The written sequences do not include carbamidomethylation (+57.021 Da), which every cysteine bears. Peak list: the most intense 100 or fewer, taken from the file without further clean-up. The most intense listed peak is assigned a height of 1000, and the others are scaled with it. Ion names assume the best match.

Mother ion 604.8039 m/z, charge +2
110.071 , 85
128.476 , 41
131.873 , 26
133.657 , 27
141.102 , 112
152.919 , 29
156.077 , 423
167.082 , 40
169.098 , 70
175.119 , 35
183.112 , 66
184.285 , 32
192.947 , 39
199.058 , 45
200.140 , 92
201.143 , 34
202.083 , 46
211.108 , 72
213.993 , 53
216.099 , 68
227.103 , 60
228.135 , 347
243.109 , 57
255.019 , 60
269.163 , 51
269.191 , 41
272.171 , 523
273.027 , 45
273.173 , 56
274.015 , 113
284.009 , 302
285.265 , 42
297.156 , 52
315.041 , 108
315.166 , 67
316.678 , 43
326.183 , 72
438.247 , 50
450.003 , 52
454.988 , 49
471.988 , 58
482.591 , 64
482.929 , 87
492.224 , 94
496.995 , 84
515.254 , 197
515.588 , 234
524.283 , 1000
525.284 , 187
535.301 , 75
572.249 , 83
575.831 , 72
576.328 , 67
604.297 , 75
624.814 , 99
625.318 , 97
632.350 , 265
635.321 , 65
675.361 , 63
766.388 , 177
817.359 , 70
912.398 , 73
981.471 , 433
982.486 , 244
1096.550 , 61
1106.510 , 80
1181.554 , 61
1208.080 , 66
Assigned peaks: y1 = 156.077; y2 = 269.163; y3 = 326.183; y5 = 524.283; y7 = 766.388; y9 = 981.471; b2 = 228.135; b3 = 315.166; y6-17 = 635.321; b2-17 = 211.108; b3-18 = 297.156; a2 = 200.140; NS internal = 202.083; SQ internal = 216.099; QN internal = 243.109; imm(H) = 110.071; a2 iso1 = 201.143; y5 iso1 = 525.284
Shortlist: {"INSQNQPTGIH": "almost certain"}
Modified residues: none
Chemical formula: C50H81N17O18
Theoretical neutral mass: 1207.5945 Da
Precursor mass error: -1.1 ppm
Intensity explained: 42%
Bonds covered: 7 of 10
Protein: Inositol polyphosphate 5-phosphatase OCRL (OCRL, Q01968)
Position in protein: 164-174
Taxon: Homo sapiens
Neutral mass: 1207.593 Da
Order not shown by the fragments: I1-N2, N5-Q6, P7-T8

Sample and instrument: The sample was obtained from Homo sapiens. Fragmented using HCD.